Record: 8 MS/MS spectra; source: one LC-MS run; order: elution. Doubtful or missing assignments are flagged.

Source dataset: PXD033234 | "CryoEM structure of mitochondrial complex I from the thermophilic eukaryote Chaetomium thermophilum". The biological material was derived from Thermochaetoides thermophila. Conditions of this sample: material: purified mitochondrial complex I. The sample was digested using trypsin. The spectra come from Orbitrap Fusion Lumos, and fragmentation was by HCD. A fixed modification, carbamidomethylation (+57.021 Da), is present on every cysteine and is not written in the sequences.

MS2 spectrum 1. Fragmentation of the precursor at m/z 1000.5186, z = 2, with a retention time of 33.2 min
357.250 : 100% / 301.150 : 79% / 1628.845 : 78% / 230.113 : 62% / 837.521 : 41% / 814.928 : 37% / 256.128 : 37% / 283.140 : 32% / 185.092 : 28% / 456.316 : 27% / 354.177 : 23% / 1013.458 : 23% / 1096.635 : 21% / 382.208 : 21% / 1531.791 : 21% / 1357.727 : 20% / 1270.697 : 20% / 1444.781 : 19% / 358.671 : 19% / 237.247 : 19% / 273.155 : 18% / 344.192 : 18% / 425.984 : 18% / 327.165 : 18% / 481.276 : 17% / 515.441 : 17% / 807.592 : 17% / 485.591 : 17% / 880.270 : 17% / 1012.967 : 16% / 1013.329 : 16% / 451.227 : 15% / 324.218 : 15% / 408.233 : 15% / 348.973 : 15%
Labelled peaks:
- 185.09: internal PS
- 230.11: b3
- 256.13: internal APS
- 273.16: a4
- 283.14: b4-H2O
- 301.15: b4
- 327.17: internal AAPS
- 354.18: b5-H2O
- 357.25: y3
- 382.21: internal PANV
- 451.23: b6-H2O
- 456.32: y4
- 481.28: internal PANVV
- 814.93: y17++
- 837.52: y8
- 1096.64: y11
- 1270.70: y13
- 1357.73: y14
- 1531.79: y16
- 1628.85: y17
Candidate: SAAAAPSSSSSSTAPANVVPIK (confidence 99%)
Modified residues: none | Elemental formula: C84H142N24O32 | Source protein: Acetyl-CoA hydrolase (CTHT_0015140, G0S1X1) | Location: 674-695 | Taxon: Chaetomium thermophilum | Measured neutral mass: 1999.023 Da

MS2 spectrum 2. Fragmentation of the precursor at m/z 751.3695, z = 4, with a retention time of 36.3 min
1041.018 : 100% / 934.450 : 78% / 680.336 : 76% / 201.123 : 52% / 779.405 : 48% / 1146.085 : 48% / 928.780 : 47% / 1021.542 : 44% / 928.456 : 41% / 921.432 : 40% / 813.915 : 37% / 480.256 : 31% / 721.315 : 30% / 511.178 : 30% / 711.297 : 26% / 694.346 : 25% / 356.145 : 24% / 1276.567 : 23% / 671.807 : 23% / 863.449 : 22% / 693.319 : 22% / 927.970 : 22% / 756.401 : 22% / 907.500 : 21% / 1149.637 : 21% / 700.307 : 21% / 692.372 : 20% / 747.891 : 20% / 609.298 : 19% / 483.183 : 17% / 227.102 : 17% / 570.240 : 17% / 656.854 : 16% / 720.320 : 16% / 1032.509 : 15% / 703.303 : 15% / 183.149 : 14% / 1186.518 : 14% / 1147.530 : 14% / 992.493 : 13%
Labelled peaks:
- 201.12: b2
- 227.10: internal PE
- 356.15: internal PEE
- 480.26: y4
- 511.18: internal EEDH
- 570.24: internal PEEVD
- 609.30: y5
- 656.85: y11++
- 680.34: y6
- 692.37: y12++
- 694.35: y18+++
- 711.30: b6
- 747.89: y13-NH3++
- 756.40: y13++
- 779.41: y7
- 813.92: y14++
- 863.45: y15++
- 907.50: y8
- 921.43: b8
- 927.97: y16++
- 934.45: y24+++
- 992.49: y17++
- 1021.54: y9
- 1032.51: y18-NH3++
- 1041.02: y18++
- 1146.09: y20++
- 1147.53: b10
- 1149.64: y10
- 1276.57: b11
Candidate: TVEEDHPIPEEVDQAYKNKVAEFASR picked at isotope +1 (confidence 99%)
Modified residues: none | Elemental formula: C131H201N35O46 | Source protein: Plasma membrane ATPase (CTHT_0008510, G0S027) | Location: 480-505 | Taxon: Chaetomium thermophilum | Measured neutral mass: 3001.449 Da (M+1 peak)

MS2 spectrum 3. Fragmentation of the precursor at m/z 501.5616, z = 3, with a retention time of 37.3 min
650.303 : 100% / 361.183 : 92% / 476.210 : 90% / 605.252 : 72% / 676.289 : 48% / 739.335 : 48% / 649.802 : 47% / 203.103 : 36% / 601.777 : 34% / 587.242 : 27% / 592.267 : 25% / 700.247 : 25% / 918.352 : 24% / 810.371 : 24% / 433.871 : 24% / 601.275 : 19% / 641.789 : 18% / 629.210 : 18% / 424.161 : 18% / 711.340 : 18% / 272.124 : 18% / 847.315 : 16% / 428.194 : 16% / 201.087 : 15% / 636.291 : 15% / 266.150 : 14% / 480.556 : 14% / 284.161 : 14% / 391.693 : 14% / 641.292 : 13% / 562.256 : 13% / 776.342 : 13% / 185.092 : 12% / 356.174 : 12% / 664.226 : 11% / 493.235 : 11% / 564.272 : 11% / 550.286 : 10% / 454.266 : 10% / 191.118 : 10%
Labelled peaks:
- 185.09: b2-H2O
- 203.10: b2
- 266.15: internal PSV-H2O
- 284.16: internal PSV
- 361.18: y3
- 424.16: y7++
- 454.27: internal PSVVA
- 476.21: y4
- 629.21: y5
- 641.79: y12-H2O++
- 700.25: y6
- 847.32: y7
- 918.35: y8
Candidate: TTPSVVAFAEDGER with an aluminium ion in place of three protons (+23.958 Da) (unlocalised) (confidence 90%)
Source protein: Iron-sulfur cluster biogenesis chaperone, mitochondrial (CTHT_0033740, G0S5V3) | Location: 74-87 | Taxon: Chaetomium thermophilum | Measured neutral mass: 1501.663 Da

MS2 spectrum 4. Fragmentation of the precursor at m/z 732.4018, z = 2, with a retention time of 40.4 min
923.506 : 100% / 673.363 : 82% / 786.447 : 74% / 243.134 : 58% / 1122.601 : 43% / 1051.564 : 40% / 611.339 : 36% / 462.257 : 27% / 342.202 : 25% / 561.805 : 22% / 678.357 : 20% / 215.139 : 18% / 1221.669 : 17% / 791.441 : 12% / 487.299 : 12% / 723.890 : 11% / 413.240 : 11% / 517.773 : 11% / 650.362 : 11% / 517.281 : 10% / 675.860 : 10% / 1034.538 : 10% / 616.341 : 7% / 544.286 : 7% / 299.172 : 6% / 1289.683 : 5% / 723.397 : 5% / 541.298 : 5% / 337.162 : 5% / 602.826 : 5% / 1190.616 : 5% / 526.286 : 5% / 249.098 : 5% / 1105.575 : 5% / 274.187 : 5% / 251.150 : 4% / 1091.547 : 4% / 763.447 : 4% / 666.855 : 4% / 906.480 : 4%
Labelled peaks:
- 215.14: a2
- 243.13: b2
- 251.15: internal HL
- 274.19: y2
- 299.17: internal VAQ
- 337.16: internal AQH
- 342.20: b3
- 413.24: b4
- 462.26: y8++
- 487.30: y4
- 517.28: y9-H2O++
- 517.77: y9-NH3++
- 526.29: y9++
- 541.30: b5
- 561.81: y10++
- 602.83: y11-NH3++
- 611.34: y11++
- 616.34: y5
- 650.36: a6
- 666.86: y12-H2O++
- 673.36: y6
- 675.86: y12++
- 678.36: b6
- 723.40: precursor-H2O++
- 723.89: precursor-NH3++
- 763.45: a7
- 786.45: y7
- 791.44: b7
- 906.48: y8-NH3
- 923.51: y8
- 1034.54: y9-NH3
- 1051.56: y9
- 1091.55: b10
- 1105.58: y10-NH3
- 1122.60: y10
- 1190.62: b11
- 1221.67: y11
- 1289.68: b12
Candidate: LEVAQHLGENVVR (confidence 99%)
Modified residues: none | Elemental formula: C63H106N20O20 | Source protein: ATP synthase subunit beta (CTHT_0006240, G0RYC9) | Location: 90-102 | Taxon: Chaetomium thermophilum | Measured neutral mass: 1462.789 Da

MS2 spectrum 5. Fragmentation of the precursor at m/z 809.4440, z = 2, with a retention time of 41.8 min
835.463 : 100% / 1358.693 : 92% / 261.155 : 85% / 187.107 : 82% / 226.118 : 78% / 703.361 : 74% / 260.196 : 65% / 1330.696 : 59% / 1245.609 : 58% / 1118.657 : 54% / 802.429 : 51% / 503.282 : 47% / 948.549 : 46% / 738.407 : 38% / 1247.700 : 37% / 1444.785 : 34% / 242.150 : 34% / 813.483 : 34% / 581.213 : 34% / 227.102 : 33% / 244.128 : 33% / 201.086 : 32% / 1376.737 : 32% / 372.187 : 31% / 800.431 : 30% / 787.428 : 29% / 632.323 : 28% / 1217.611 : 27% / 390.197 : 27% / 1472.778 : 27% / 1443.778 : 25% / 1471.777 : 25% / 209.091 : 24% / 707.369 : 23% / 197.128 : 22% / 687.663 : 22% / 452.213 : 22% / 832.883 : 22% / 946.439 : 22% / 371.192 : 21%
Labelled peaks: none
Candidate: no peptide assigned
Measured neutral mass: 1616.873 Da

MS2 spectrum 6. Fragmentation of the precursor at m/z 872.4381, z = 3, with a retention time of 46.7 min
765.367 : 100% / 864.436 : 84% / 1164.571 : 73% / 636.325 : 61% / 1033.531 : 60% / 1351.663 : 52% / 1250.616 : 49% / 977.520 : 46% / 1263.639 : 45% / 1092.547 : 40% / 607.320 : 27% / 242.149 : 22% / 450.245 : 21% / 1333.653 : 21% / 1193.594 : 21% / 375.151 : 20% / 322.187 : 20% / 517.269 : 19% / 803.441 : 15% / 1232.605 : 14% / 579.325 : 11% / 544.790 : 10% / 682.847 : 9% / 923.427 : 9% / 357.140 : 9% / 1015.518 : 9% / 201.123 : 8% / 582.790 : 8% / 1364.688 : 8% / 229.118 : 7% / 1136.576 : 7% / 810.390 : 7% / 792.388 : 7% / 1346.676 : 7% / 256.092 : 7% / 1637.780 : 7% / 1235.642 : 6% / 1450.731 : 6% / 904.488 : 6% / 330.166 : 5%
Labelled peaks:
- 201.12: internal VT
- 229.12: internal VE
- 242.15: b2
- 322.19: y2
- 330.17: internal VTE
- 375.15: internal TGTD
- 450.25: y3
- 517.27: b9++
- 579.33: a5
- 582.79: b10++
- 607.32: b5
- 636.33: y4
- 682.85: b12++
- 765.37: y5
- 803.44: b7
- 810.39: b15-H2O++
- 864.44: y6
- 904.49: b8
- 977.52: y7
- 1015.52: b9-H2O
- 1033.53: b9
- 1092.55: y8
- 1136.58: a10
- 1164.57: b10
- 1193.59: y9
- 1232.61: y10-H2O
- 1235.64: a11
- 1250.62: y10
- 1263.64: b11
- 1333.65: y11-H2O
- 1346.68: b12-H2O
- 1351.66: y11
- 1364.69: b12
- 1450.73: y12
- 1637.78: b15
Candidate: LQVEHPVTEMVTGTDLVEWQFR picked at isotope +1 (confidence 99%)
Modified residues: none | Elemental formula: C117H180N30O36S | Source protein: Acetyl-CoA hydrolase (CTHT_0015140, G0S1X1) | Location: 986-1007 | Taxon: Chaetomium thermophilum | Measured neutral mass: 2614.292 Da (M+1 peak)

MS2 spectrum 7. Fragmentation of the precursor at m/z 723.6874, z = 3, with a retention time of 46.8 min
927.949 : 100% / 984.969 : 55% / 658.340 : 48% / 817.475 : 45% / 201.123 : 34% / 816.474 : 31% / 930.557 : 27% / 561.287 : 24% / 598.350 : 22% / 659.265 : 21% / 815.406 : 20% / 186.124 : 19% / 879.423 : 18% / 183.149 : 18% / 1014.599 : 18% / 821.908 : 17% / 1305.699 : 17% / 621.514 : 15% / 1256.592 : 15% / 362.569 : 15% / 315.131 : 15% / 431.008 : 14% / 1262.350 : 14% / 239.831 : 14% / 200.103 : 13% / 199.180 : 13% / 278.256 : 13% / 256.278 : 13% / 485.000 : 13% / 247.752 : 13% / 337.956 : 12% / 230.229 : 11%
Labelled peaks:
- 186.12: y2-H2O
- 200.10: internal GAA
- 201.12: b2
- 821.91: y17++
- 879.42: y18++
- 927.95: y19++
- 984.97: y20++
- 1014.60: y11
Candidate: SINPDEAVAYGAAVQAGILSGK with a calcium ion in place of two protons (+37.947 Da); the site is not settled (confidence 40%); something unlisted (confidence 60%)
Measured neutral mass: 2168.040 Da

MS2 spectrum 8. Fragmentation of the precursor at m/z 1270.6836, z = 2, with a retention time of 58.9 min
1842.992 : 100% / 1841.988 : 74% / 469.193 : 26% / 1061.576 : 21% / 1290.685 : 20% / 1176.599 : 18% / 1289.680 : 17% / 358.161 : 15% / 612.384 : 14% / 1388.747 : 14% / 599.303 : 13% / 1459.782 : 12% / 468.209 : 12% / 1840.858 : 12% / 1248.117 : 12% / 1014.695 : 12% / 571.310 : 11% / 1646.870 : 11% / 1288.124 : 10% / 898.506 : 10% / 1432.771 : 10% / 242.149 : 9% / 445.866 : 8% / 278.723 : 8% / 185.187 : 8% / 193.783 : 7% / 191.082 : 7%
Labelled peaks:
- 242.15: b2
- 358.16: internal LED
- 468.21: b4-H2O
- 469.19: b4-NH3
- 571.31: a5
- 599.30: b5
- 612.38: y5
- 898.51: y8
- 1061.58: y9
- 1176.60: y10
- 1289.68: y11
- 1290.69: y11 isotope
- 1388.75: y12
- 1459.78: y13
- 1841.99: y16
- 1842.99: y16 isotope
Candidate: QLEDLVPVWAVLDYTNAPLVQR picked at isotope +1 (confidence 90%)
Modified residues: none | Elemental formula: C117H183N29O34 | Source protein: Acetolactate synthase small subunit-like protein (CTHT_0008710, G0S046) | Location: 148-169 | Taxon: Chaetomium thermophilum | Measured neutral mass: 2539.353 Da (M+1 peak)